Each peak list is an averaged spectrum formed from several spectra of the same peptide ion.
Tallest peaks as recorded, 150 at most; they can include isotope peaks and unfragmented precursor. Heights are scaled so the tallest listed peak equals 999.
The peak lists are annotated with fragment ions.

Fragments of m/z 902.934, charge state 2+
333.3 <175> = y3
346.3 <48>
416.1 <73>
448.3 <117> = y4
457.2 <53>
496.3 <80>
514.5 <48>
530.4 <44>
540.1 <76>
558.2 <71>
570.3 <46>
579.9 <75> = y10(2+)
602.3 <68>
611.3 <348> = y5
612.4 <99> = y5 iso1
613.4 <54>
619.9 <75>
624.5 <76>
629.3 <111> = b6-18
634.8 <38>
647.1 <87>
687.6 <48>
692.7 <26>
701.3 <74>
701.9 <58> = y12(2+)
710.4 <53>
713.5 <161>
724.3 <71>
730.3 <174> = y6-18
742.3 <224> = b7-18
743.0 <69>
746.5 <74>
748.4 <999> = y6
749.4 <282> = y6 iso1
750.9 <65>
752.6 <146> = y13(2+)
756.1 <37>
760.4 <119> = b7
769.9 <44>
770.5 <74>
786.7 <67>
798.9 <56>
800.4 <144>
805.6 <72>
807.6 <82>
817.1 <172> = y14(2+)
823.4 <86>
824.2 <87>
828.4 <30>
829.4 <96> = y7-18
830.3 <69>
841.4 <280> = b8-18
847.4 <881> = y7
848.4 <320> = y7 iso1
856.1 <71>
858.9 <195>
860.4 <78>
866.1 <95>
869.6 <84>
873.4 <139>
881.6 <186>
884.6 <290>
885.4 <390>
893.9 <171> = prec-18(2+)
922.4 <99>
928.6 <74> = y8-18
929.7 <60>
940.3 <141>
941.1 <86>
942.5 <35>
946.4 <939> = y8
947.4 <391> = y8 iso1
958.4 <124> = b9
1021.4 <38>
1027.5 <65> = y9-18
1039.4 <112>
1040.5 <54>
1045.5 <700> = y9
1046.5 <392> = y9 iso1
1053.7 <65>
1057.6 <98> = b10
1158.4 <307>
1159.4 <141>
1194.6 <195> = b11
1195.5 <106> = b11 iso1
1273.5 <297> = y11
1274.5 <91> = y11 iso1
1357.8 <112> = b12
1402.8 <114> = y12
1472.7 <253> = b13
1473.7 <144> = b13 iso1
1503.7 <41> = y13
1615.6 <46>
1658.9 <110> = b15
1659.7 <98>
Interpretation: ATETEDIVVVHYDGEK (confidence 99%)
PTMs: none
Elemental formula: C78H121N19O30
Calculated mass: 1803.8527 Da
Share of listed intensity explained: 63%
Backbone bonds with an ion: 13 of 15
Protein match: BAG family molecular chaperone regulator 1B (bag102, O59739)
Position in protein: 35-50
Species: Schizosaccharomyces pombe
Stretches of unproven order: A1-T2, G14-E15

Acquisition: Biological source: Schizosaccharomyces pombe. Fragmentation was carried out by CID. Fragment tolerance: 0.5 m/z.